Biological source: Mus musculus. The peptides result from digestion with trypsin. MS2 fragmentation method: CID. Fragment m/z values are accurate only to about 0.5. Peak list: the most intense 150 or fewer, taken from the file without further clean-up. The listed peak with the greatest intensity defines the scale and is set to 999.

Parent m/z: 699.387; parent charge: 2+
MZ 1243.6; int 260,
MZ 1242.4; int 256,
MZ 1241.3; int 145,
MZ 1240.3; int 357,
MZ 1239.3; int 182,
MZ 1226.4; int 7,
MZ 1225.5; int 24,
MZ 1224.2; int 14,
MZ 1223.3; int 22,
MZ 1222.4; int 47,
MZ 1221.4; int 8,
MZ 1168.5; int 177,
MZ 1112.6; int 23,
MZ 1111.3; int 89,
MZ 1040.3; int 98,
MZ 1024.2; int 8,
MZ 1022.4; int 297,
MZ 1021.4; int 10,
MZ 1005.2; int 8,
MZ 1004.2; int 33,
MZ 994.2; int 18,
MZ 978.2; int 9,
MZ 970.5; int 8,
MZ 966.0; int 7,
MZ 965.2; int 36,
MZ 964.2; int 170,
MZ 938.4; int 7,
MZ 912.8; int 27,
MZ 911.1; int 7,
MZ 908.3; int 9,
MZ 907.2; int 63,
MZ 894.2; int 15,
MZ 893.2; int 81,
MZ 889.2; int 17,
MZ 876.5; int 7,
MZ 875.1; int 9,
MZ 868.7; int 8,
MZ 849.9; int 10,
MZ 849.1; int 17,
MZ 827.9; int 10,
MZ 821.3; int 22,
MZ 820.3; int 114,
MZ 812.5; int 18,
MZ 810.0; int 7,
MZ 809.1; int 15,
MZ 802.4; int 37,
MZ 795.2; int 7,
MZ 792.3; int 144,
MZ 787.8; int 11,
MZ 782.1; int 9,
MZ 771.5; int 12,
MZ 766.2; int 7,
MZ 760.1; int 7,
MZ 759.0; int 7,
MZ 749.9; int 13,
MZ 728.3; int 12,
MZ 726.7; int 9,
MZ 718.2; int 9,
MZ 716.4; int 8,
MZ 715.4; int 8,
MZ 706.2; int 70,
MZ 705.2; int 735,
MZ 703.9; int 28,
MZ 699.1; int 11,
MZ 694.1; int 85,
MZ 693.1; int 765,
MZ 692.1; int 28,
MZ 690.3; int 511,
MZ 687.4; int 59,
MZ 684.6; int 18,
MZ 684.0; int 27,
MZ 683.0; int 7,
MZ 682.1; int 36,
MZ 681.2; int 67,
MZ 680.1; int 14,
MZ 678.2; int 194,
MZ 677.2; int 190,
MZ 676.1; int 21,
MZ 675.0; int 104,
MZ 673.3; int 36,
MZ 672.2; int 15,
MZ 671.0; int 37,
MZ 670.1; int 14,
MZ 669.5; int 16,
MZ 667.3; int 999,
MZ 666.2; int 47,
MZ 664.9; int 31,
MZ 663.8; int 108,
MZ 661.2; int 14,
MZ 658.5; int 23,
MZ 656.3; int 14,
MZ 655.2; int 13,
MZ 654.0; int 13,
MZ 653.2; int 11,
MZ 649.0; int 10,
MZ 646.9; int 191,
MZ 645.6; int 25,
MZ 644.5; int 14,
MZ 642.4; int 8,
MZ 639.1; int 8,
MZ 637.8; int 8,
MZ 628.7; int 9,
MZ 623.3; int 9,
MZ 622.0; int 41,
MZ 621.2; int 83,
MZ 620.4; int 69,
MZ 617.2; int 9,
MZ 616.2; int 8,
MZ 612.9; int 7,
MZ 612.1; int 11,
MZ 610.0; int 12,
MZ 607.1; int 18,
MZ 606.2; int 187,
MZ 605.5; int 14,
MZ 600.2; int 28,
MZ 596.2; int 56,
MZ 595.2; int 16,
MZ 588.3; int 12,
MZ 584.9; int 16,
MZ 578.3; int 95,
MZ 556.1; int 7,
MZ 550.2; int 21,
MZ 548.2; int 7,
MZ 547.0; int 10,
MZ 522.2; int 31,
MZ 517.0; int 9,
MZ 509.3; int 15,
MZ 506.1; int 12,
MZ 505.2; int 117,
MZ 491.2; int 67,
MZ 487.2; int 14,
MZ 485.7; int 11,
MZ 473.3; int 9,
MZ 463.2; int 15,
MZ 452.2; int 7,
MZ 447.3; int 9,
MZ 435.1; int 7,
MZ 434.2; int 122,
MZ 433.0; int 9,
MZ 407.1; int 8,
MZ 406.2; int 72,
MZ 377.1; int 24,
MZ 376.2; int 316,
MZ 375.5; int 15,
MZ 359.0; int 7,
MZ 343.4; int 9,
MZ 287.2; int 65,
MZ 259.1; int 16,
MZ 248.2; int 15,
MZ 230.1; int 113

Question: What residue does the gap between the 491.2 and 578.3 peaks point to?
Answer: The gap amounts to 87.1; the matching residue is serine (S) at residue mass 87.0.

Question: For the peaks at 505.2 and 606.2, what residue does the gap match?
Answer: The spacing of 101.0 matches threonine (T), whose residue mass is 101.0.

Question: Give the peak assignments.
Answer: y1 = 376.2, y2 = 505.2, y3 = 606.2, y4 = 705.2, y5 = 820.3, b1 = 287.2, b2 = 434.2, b3 = 491.2, b4 = 578.3, b5 = 693.1, b6 = 792.3, b7 = 893.2, b8 = 1022.4, y4-H2O = 687.4, y5-H2O = 802.4, a2 = 406.2, a4 = 550.2, p-H2O++ = 690.3, y1 13C = 377.1, b2 13C = 435.1, y2 13C = 506.1, y3 13C = 607.1, b5 13C = 694.1, y4 13C = 706.2, y5 13C = 821.3, b7 13C = 894.2

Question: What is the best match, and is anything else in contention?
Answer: [+229.1629]-GFGSDVTEK[+229.1629] (almost certain)